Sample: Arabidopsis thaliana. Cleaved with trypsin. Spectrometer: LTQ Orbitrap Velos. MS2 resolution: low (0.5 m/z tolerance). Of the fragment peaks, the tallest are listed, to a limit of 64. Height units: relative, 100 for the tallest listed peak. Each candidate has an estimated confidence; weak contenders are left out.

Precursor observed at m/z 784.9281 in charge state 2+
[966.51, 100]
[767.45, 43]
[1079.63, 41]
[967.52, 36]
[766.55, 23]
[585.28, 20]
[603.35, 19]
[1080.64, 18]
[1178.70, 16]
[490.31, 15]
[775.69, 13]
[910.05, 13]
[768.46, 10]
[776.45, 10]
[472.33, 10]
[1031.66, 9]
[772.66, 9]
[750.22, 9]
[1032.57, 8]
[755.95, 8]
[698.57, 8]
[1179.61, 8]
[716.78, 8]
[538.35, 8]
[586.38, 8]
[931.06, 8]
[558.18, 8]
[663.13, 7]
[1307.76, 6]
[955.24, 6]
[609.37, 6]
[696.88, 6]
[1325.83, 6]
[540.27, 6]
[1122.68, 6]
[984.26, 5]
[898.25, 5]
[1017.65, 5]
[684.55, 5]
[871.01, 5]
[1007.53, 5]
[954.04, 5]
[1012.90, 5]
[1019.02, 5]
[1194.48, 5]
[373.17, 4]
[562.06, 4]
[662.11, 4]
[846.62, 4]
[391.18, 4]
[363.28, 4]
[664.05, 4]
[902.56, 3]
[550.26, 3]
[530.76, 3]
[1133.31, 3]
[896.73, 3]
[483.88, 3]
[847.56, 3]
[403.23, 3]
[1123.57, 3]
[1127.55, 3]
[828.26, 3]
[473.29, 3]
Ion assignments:
538.35 y4
609.37 y5 +A
966.51 y8 +PM[+15.9949]L
483.88 y8^2
1079.63 y9 +L
1178.70 y10 +V
1325.83 y11 +F
391.18 b4
490.31 b5 +V
603.35 b6 +L
1031.66 b10
373.17 b4-H2O
472.33 b5-H2O
585.28 b6-H2O
363.28 a4
967.52 y8 M+1
1080.64 y9 M+1
1179.61 y10 M+1
First choice: TAAFVLPM[+15.9949]LAYISR
Probability correct: 99%
PTMs: oxidation on M8
Formula: C73H117N17O19S
Theoretical neutral mass: 1567.8432 Da
Precursor mass error: -1.0 ppm
Cleavages seen: 6 of 13
Observed mass: 1567.842 Da